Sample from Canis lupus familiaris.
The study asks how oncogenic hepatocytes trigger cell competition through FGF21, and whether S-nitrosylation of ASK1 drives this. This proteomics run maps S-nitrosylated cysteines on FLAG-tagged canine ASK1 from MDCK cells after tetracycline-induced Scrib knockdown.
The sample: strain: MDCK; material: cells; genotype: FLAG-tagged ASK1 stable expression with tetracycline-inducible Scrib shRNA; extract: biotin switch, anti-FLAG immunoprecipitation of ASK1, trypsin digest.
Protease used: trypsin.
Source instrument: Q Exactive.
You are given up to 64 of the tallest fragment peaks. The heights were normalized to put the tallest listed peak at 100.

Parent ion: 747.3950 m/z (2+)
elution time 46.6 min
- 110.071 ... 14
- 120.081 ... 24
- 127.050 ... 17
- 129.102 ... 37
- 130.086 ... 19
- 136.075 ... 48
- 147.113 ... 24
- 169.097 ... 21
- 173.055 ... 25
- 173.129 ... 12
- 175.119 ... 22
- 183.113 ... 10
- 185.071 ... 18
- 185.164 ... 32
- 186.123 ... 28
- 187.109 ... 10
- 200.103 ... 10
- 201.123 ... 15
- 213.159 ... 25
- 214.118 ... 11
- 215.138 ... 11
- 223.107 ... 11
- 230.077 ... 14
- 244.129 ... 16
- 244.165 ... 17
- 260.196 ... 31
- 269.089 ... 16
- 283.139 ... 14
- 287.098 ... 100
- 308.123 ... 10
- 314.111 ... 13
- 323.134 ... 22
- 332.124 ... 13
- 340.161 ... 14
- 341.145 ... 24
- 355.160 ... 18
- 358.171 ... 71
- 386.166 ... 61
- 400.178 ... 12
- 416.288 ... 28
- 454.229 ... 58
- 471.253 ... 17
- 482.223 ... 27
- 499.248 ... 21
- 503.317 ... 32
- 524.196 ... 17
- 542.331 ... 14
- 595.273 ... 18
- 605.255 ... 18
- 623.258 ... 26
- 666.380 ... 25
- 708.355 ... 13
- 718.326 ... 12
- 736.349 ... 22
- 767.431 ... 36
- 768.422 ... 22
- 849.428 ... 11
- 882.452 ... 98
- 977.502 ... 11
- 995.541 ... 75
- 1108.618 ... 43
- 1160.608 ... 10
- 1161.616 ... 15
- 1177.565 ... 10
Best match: GDNVLIN(+0.98)TYSGVLK - 99%
Monoisotopic mass: 1492.7773 Da; Precursor error: -1.3 ppm; Explained intensity: 61%; Bond coverage: 11 of 13; Protein: mitogen-activated protein kinase kinase kinase (MAP3K5, A0A8C0M897); Position in protein: 798-811; Species: Canis lupus; Residues whose order the peaks leave open: G1-D2, G11-V12
Marked peaks:
y1-H2O	129.102
y1-NH3	130.086
imm Y	136.075
y1	147.113
b2	173.055
internal-VL-CO	185.164
internal-NV-CO	186.123
internal-VL	213.159
internal-NV	214.118
internal-DN	230.077
internal-SGV	244.129
y2	260.196
b3-H2O	269.089
b3	287.098
internal-YSG	308.123
a4	358.171
b4	386.166
y4	416.288
a5	471.253
b5-NH3	482.223
b5	499.248
y5	503.317
y6	666.380
y7	767.431
y8	882.452
y9	995.541
y10	1108.618